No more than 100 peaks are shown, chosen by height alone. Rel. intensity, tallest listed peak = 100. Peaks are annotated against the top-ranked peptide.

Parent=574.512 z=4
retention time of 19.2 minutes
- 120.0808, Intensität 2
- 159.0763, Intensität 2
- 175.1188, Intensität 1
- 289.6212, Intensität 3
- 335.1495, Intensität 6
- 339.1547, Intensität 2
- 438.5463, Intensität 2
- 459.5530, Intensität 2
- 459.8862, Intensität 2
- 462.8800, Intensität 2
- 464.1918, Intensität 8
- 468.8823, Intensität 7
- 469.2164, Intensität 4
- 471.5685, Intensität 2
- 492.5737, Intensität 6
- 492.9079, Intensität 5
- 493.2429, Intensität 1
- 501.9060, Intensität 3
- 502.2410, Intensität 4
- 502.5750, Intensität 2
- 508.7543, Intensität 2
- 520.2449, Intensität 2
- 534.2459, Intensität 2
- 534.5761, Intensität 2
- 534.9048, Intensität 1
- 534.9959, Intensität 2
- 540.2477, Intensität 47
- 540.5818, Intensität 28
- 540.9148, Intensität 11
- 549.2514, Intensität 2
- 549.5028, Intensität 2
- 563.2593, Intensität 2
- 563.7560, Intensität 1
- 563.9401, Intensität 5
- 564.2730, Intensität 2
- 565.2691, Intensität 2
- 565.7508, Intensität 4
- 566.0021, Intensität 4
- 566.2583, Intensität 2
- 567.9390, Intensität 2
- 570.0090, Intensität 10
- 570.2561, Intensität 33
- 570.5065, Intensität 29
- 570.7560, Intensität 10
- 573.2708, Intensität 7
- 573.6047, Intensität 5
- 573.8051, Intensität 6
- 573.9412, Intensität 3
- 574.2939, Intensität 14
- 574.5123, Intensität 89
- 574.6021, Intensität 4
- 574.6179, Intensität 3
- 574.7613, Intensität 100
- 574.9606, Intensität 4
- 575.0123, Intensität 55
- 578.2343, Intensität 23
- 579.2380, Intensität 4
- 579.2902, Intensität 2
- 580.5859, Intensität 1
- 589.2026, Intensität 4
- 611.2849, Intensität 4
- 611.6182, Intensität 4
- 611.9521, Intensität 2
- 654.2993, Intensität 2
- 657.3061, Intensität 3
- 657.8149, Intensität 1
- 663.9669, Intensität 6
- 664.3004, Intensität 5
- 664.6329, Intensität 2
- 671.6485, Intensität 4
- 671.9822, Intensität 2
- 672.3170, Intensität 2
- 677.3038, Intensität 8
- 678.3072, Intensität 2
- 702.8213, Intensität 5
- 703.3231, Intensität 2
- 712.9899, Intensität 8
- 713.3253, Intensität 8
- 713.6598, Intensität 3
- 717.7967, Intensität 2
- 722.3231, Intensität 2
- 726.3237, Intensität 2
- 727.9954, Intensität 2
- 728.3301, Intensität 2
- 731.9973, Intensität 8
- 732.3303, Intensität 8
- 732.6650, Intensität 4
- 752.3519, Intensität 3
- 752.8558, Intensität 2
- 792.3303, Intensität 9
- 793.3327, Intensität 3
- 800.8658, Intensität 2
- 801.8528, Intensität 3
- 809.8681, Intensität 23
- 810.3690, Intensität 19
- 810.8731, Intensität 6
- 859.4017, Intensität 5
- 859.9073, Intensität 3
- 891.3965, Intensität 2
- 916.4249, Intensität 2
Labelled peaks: 574.7613 [prec++++ M+1]; 574.5123 [prec++++]; 575.0123 [prec++++ M+2]; 540.2477 [b(14)+++]; 570.2561 [prec-NH3++++]; 570.5065 [prec-NH3++++ M+1]; 540.5818 [b(14)+++ M+1]; 809.8681 [b(14)++]; 578.2343 [y(4)]; 810.3690 [b(14)++ M+1]; 540.9148 [b(14)+++ M+2]; 570.7560 [prec-NH3++++ M+2]; 570.0090 [prec-H2O++++]; 792.3303 [y(6)]; 713.3253 [y(17)+++ M+1]; 464.1918 [y(3)]; 677.3038 [y(5)]; 732.3303 [y(18)+++ M+1]; 731.9973 [y(18)+++]; 712.9899 [y(17)+++]; 468.8823 [b(12)+++]; 810.8731 [b(14)++ M+2]; 663.9669 [y(16)+++]; 335.1495 [y(2)]; 859.4017 [b(15)++]; 664.3004 [y(16)+++ M+1]; 702.8213 [b(12)++]; 732.6650 [y(18)+++ M+2]; 611.6182 [b(16)+++ M+1]; 611.2849 [b(16)+++]; 502.2410 [b(9)-NH3++]; 579.2380 [y(4) M+1]; 469.2164 [b(12)+++ M+1]; 713.6598 [y(17)+++ M+2]; 859.9073 [b(15)++ M+1]; 793.3327 [y(6) M+1]; 801.8528 [y(13)++]; 501.9060 [b(13)+++]; 289.6212 [y(4)++]; 752.3519 [b(13)++]; 703.3231 [b(12)++ M+1]; 339.1547 [y(5)++]; 664.6329 [y(16)+++ M+2]; 534.9959 [y(17)++++]; 752.8558 [b(13)++ M+1]; 549.2514 [y(18)++++]; 800.8658 [b(14)-H2O++]; 891.3965 [y(7)]; 159.0763 [b(2)]; 916.4249 [b(16)++]; 678.3072 [y(5) M+1]; 579.2902 [b(10)++]; 654.2993 [b(17)+++]; 120.0808 [F immonium]; 611.9521 [b(16)+++ M+2]; 549.5028 [y(18)++++ M+1]; 580.5859 [y(14)+++]; 175.1188 [y(1)]
Proposed peptide: TGFHLHGNRHSC[Carbamidomethyl]VDVNEC[Carbamidomethyl]R
Match probability: 99%
Modified residues: carbamidomethylation on C12 and carbamidomethylation on C18
Chemical formula: C93H143N35O30S2
Calculated mass: 2294.0182 Da
Intensity explained: 84%
Order not shown by the fragments: H4-L5, G7-H10, S11-C12

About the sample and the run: Sample conditions: run type: standard. Fragmented using HCD. No biological sample was used; the peptides were synthesised.